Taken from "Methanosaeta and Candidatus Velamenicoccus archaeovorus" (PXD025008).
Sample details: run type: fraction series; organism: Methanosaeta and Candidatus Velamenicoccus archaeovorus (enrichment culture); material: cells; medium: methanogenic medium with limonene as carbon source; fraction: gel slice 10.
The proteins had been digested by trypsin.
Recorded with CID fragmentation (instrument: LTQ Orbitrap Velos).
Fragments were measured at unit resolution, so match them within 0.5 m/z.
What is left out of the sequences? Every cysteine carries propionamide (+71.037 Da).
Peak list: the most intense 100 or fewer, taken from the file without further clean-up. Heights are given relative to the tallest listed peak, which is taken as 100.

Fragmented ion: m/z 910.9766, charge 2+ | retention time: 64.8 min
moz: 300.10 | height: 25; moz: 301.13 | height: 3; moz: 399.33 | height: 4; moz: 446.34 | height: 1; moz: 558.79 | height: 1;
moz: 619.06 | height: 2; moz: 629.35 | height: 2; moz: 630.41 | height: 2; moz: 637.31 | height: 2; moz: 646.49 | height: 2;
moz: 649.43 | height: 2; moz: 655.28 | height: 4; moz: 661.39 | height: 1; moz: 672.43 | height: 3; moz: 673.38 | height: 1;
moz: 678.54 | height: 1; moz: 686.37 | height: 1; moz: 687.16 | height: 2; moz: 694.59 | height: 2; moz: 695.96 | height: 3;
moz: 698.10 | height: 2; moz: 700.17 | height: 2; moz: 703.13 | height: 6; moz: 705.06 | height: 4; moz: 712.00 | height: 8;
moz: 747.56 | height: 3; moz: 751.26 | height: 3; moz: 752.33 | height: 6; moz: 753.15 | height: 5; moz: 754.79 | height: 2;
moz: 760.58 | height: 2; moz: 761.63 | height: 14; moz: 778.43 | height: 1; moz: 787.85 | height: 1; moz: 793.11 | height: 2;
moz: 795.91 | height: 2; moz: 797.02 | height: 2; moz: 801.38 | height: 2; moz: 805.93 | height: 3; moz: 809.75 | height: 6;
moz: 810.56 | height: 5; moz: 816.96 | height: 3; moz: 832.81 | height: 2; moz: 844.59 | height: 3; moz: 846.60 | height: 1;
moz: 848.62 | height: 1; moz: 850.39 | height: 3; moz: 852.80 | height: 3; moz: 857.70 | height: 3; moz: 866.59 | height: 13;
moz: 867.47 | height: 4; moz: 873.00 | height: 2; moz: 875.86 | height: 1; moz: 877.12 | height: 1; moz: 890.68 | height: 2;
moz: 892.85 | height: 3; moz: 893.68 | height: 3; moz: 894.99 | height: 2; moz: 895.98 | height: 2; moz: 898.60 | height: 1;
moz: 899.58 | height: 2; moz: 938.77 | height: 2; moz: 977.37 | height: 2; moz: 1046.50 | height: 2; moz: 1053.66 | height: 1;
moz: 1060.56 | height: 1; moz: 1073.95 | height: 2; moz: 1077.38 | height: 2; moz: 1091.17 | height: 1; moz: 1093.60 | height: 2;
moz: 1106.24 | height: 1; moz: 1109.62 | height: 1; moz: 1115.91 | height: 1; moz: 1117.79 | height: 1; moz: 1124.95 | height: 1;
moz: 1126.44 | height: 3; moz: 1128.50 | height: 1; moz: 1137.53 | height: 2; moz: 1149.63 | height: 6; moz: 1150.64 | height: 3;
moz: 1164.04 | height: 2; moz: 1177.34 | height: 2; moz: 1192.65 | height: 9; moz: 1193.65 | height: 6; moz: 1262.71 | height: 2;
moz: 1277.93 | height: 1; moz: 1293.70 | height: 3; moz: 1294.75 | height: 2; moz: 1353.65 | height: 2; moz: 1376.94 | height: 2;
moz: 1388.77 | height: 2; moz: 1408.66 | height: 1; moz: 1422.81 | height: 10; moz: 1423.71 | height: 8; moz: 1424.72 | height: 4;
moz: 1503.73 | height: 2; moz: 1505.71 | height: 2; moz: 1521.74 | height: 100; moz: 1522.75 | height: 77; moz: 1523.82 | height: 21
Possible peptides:
1) ISLMNIGDKGYTEVPLA (99%)
Molecular formula: C81H133N19O26S
Calculated monoisotopic mass: 1819.9390 Da
Matched intensity: 61%
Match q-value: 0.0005
Ion assignments: b14+ 1521.74, b14+ isotope 1522.75, y3+ 300.10, b14++ 761.63, b16++ 866.59, b13+ 1422.81, b11+ 1192.65, b13++ 712.00, b13+ isotope 1423.71, y11+ 1149.63, b11+ isotope 1193.65, b6-NH3+ 655.28, y4+ 399.33, b8+ 844.59, y11+ isotope 1150.64, b12+ 1293.70, b6+ 672.43, b12+ isotope 1294.75, b6+ isotope 673.38